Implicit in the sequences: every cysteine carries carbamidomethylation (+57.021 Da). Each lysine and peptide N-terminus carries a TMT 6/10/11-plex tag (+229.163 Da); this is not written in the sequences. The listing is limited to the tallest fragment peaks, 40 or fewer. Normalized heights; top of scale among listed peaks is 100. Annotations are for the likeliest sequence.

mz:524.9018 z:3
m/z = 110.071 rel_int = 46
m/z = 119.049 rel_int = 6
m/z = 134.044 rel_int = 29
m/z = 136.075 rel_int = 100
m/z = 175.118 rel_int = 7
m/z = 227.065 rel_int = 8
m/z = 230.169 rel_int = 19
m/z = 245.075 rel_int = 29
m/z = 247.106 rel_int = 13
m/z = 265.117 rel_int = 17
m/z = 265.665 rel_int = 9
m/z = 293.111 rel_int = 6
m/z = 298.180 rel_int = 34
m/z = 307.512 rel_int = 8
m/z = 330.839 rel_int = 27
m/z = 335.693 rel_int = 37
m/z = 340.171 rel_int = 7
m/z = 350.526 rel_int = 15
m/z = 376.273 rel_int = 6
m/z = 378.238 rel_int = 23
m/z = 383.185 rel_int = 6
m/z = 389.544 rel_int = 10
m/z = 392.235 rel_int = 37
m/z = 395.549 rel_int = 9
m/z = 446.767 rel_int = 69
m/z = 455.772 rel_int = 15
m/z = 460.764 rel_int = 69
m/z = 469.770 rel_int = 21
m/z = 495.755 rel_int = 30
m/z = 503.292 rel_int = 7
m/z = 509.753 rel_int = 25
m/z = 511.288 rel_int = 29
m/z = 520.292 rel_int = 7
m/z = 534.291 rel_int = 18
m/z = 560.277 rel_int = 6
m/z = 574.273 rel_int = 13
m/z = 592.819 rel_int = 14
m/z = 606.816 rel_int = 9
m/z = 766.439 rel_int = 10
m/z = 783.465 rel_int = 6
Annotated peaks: 136.075 immonium Y, 460.764 b7-H3PO4++, 110.071 immonium H, 392.235 b6-H3PO4++, 335.693 b5-H3PO4++, 245.075 y2-H2O, 134.044 y1, 509.753 b7++, 230.169 cleaved tag, 265.117 int(EY-CO), 574.273 b8++, 265.665 b3++, 606.816 b9-H3PO4++, 293.111 int(EY), 783.465 b6-H3PO4
Ranking: {"SGRAS(ph)LHEYED": 0.90, "S(ph)GRASLHEYED": 0.05}
The doubt is over which residue is modified.
Cleavages seen: 4 of 10
Observed mass: 1571.684 Da
Residues whose order the peaks leave open: S1-R3, A4-H7, Y9-E10

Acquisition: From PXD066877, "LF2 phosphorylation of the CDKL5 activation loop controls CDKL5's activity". The sample was sourced from Chlamydomonas reinhardtii. Conditions of this sample: method: TMT 6-plex, Q Exactive Plus. Protease used: trypsin. Fragmentation was done with HCD.